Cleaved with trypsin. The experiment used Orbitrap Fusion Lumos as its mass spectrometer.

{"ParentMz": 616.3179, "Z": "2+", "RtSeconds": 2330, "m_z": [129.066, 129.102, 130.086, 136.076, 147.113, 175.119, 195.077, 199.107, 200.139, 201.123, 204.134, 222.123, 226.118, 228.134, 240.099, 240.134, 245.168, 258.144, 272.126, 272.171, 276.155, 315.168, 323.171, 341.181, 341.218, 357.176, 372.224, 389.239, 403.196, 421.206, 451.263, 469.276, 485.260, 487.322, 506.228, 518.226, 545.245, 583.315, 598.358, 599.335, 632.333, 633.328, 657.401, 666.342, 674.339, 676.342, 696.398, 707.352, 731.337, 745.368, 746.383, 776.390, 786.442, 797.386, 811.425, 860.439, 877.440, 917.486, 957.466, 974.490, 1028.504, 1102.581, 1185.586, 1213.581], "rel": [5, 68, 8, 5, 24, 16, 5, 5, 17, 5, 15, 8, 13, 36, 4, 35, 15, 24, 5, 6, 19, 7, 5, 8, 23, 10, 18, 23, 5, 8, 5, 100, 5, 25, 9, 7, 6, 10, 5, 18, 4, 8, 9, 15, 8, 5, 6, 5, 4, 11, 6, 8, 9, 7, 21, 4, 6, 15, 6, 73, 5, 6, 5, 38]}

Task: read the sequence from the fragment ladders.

Precursor m/z = 616.3179, charge = 2+, neutral mass = 1230.621 Da.

Series: y; read from: C-terminus; start: water plus a proton (19.018):
y1 147.113: +128.095 = K
y3 372.224: +225.111 = a mass that would fit P + Q
y4 469.276: +97.052 = P
y5 583.315: +114.039 = N
y6 696.398: +113.083 = L/I
y7 811.425: +115.027 = D
y8 974.490: +163.065 = Y
y9 1102.581: +128.091 = K
Spacing between the final y ion and MH+: 129.05 = E

Beginning at a proton (1.007), read the b ions from the N-terminus:
b2 258.144: +257.137 = a mass that would fit E + K, or R + T
b3 421.206: +163.062 = Y
b(n) 957.466: +536.260 = an unresolved gap
End of the b ladder to MH+ - H2O: 256.15 = a mass that would fit K + Q

b 957.466 plus y 372.224 differs from the neutral mass plus two protons by 97.05 = P
b 957.466 plus y 147.113 differs from the neutral mass plus two protons by 128.06 = Q

The peptide in the match is EKYDLNPPQK, at 1230.624 Da by calculation. The mass differences alone cannot distinguish L from I.

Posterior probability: 99%
Fragment ions: 469.276 y_4; 974.490 y_8; 129.102 y_1-18; 240.134 b_2-18; 258.144 b_2; 147.113 y_1; 811.425 y_7; 372.224 y_3; 583.315 y_5; 130.086 y_1-17; 421.206 b_3; 518.226 b_4-18; 957.466 b_8; 696.398 y_6; 1102.581 y_9; 323.171 int PPQ; 403.196 b_3-18; 136.076 Y immonium; 451.263 y_4-18